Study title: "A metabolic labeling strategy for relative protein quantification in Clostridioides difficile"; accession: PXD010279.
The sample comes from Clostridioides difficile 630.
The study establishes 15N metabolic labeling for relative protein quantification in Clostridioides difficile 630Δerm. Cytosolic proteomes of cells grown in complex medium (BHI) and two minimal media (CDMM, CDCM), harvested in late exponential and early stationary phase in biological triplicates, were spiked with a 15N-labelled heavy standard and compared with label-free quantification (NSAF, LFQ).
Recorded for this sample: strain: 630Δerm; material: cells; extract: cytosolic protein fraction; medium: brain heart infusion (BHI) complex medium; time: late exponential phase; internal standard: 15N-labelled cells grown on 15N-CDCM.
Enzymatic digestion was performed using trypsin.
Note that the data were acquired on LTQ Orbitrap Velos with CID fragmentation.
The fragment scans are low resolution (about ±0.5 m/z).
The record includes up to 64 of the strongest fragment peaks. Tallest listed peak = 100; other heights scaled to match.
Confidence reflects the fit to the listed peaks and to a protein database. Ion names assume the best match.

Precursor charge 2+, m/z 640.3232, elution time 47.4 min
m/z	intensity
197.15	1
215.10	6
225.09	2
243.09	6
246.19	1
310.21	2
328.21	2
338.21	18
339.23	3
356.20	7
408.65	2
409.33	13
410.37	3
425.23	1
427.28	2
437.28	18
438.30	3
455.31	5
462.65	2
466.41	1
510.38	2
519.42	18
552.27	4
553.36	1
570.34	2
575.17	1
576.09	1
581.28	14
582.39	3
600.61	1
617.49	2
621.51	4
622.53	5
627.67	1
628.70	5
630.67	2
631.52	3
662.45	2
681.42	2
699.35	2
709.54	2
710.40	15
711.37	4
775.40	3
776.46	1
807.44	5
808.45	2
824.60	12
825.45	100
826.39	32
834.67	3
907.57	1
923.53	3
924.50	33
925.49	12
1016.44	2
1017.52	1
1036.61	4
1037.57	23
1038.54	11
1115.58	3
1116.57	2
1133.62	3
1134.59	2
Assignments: 246.19 y2 +VK, 409.33 y3 +Y, 581.28 y5 +N[+0.9840]G, 710.40 y6 +E, 825.45 y7 +D, 924.50 y8 +V, 1037.57 y9 +L, 519.42 y9^2+, 243.09 b2 +EI, 356.20 b3 +L, 455.31 b4 +V, 570.34 b5 +D, 807.44 y7-H2O, 338.21 b3-H2O, 437.28 b4-H2O, 552.27 b5-H2O, 681.42 b6-H2O, 1016.44 b9-H2O, 1115.58 b10-H2O, 215.10 a2, 328.21 a3, 631.52 precursor-H2O^2+, 410.37 y3 13C, 553.36 b5-H2O 13C, 582.39 y5 13C, 711.37 y6 13C, 826.39 y7 13C, 925.49 y8 13C, 1038.54 y9 13C
Ranked matches:
- EILVDEN[+0.9840]GYVK: 98%
Mods: deamidation on N7 | Calculated monoisotopic mass: 1278.6343 Da | Intensity explained: 81% | Cleavages seen: 7 of 10 | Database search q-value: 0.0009 | Protein's organism: Clostridioides difficile